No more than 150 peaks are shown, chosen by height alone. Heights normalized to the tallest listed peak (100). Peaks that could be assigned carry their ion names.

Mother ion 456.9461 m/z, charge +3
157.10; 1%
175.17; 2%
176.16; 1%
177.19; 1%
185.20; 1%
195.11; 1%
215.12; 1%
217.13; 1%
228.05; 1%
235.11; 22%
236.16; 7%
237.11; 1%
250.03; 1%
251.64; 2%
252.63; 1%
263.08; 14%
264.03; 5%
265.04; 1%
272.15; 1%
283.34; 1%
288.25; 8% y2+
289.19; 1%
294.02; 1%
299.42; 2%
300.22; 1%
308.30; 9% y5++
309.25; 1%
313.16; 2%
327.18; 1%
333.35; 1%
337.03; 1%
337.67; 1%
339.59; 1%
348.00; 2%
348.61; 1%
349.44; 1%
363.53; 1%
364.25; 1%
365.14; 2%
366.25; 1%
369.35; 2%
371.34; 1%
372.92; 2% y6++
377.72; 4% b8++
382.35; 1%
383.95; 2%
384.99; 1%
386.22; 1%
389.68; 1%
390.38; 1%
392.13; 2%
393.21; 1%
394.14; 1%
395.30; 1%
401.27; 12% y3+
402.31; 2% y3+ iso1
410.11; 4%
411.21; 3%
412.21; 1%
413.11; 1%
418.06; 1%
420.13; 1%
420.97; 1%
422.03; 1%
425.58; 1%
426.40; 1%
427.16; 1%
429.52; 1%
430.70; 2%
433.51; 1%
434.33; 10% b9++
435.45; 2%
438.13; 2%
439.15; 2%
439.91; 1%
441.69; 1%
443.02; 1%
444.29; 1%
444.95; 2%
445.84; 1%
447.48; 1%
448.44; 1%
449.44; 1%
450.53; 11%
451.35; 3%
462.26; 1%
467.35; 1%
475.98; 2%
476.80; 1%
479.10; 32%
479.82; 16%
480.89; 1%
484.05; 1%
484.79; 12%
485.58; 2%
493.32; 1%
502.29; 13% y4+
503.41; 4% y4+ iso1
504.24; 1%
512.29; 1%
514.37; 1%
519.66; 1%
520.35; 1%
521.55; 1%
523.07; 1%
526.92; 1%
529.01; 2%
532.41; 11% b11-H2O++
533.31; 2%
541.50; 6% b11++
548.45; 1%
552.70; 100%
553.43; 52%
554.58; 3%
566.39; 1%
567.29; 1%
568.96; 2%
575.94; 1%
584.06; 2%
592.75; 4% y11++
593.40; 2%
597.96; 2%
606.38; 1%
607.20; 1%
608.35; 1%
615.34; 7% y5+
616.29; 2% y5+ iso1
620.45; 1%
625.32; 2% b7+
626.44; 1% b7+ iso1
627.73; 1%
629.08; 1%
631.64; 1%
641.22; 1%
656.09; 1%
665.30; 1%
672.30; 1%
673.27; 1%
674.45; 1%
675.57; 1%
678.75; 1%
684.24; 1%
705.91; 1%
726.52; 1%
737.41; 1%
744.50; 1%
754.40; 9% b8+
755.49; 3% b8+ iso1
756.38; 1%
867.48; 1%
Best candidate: ALQAAGLEITLIR
Assignment confidence: 99%
Mods: none; Chemical formula: C61H109N17O18; Theoretical neutral mass: 1367.8136 Da; Precursor mass error: +2.1 ppm; Intensity explained: 22%; Protein: Small ribosomal subunit protein uS11 (rpsK, A0A0U3FSK0)

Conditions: Sample from Eubacterium limosum. Recorded for this sample: strain: ATCC 8486; genome: CP019962.1; material: cells; treatment: gamma-butyrobetaine as growth substrate; dose: 50 mM; medium: defined anaerobic low salt medium. The enzyme used for digestion was trypsin. The spectra were recorded on Orbitrap Fusion. Fragment tolerance: 0.5 m/z.